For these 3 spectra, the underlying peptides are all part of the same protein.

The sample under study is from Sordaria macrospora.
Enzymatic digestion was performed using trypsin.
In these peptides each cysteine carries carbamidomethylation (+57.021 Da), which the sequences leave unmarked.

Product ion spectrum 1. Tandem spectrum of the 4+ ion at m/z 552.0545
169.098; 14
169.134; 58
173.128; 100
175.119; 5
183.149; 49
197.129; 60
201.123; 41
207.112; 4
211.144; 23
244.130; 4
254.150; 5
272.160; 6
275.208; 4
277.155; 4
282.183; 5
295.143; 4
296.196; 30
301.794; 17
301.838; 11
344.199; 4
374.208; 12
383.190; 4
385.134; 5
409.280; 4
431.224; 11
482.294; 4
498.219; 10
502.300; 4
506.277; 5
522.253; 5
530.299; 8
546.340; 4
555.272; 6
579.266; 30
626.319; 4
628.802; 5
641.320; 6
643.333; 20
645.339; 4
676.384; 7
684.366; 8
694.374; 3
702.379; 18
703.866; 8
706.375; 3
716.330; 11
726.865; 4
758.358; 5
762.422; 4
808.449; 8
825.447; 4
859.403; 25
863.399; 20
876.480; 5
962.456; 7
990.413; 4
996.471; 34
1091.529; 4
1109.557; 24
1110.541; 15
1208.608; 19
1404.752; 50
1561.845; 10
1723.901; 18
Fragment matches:
a2: 173.13
VP internal: 197.13
VP-CO internal: 169.13
y12: 1404.75
PI-CO internal: 183.15
b2: 201.12
y8: 996.47
VPV internal: 296.20
y7: 859.40
y9: 1109.56
PI internal: 211.14
y5: 643.33
y10: 1208.61
y15: 1723.90
b7: 702.38
AP internal: 169.10
PIY internal: 374.21
PIYGV internal: 530.30
b7-H2O: 684.37
b3: 272.16
y9++: 555.27
y4: 506.28
b3-H2O: 254.15
IAP internal: 282.18
y6: 758.36
PVVL internal: 409.28
b5: 482.29
y5-NH3: 626.32
PVVLH internal: 546.34
y9-H2O: 1091.53
IY internal: 277.16
y2: 275.21
y17+++: 645.34
y12-NH3++: 694.37
First choice: SIAPIYGVPVVLHTDHCAKK
Estimated confidence: near certain

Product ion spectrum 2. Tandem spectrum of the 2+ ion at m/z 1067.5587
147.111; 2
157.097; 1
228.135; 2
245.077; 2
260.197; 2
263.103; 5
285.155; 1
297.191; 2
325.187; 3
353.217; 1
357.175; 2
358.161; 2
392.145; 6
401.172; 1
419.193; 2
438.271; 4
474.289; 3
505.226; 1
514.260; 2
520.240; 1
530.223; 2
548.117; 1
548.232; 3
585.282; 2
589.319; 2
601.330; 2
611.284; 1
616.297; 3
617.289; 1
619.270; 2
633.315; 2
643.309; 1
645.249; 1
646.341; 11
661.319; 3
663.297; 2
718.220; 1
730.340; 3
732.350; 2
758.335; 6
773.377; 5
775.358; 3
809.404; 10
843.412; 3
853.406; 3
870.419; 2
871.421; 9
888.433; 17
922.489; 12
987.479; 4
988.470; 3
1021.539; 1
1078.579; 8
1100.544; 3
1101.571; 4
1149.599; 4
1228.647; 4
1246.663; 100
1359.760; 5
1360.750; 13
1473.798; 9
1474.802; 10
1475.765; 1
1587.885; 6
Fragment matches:
y12: 1246.66
b8: 888.43
y8: 922.49
y6: 646.34
y14 isotope: 1474.80
y7: 809.40
y14: 1473.80
b8-NH3: 871.42
y10: 1078.58
FDE internal: 392.15
b7-NH3: 758.34
y13: 1359.76
FD internal: 263.10
LNLP internal: 438.27
y11: 1149.60
y12-H2O: 1228.65
y4: 474.29
b7: 775.36
NLP internal: 325.19
b6: 661.32
b5: 548.23
PAGVLY internal: 601.33
DEL internal: 358.16
b8-H2O: 870.42
LN internal: 228.14
DE internal: 245.08
b4: 419.19
y2: 260.20
b5-H2O: 530.22
y1: 147.11
ELN internal: 357.18
y5: 589.32
b2: 157.10
FDEL internal: 505.23
b6-H2O: 643.31
y9: 1021.54
a5: 520.24
First choice: GVFDELNLPAGVLYGDDVLK
Estimated confidence: near certain

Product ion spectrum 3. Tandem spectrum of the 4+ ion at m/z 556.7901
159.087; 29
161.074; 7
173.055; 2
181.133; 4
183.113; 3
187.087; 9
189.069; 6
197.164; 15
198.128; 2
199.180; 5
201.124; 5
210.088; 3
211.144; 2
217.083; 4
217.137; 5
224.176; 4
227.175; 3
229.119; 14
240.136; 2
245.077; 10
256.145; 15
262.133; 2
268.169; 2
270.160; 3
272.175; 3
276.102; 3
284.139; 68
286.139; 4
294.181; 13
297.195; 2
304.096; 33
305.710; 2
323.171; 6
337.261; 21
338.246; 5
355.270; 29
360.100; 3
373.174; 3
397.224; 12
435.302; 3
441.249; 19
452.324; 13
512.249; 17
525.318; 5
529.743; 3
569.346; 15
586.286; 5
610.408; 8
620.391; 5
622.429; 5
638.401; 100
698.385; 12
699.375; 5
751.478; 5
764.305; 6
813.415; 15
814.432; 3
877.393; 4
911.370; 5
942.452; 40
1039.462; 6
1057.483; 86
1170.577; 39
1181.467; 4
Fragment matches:
b5: 638.40
y8: 1057.48
PW internal: 284.14
y7: 942.45
y9: 1170.58
DGM internal: 304.10
b3: 355.27
b3-H2O: 337.26
y3: 441.25
PWLD internal: 512.25
y4: 569.35
y6: 813.42
PW-CO internal: 256.15
LD internal: 229.12
y2: 294.18
b4: 452.32
LPW internal: 397.22
y5: 698.39
DE internal: 245.08
a5: 610.41
GM-CO internal: 161.07
y8-H2O: 1039.46
GM internal: 189.07
LL-CO internal: 199.18
b3-NH3: 338.25
b6: 751.48
b5-H2O: 620.39
LD-CO internal: 201.12
DE-CO internal: 217.08
LDG internal: 286.14
b2-H2O: 224.18
LL internal: 227.18
b4-NH3: 435.30
DEK internal: 373.17
DG internal: 173.06
LP internal: 211.14
First choice: KLLPWLDGMLDEDEKFFK
Estimated confidence: near certain

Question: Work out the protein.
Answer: Fructose-bisphosphate aldolase (SMACR_08213, A0A8S8ZDL3).

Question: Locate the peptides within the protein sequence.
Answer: GVFDELNLPAGVLYGDDVLK (2-21), SIAPIYGVPVVLHTDHCAKK (98-117), KLLPWLDGMLDEDEKFFK (117-134).

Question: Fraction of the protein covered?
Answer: 57 of 362 residues, which is 16%.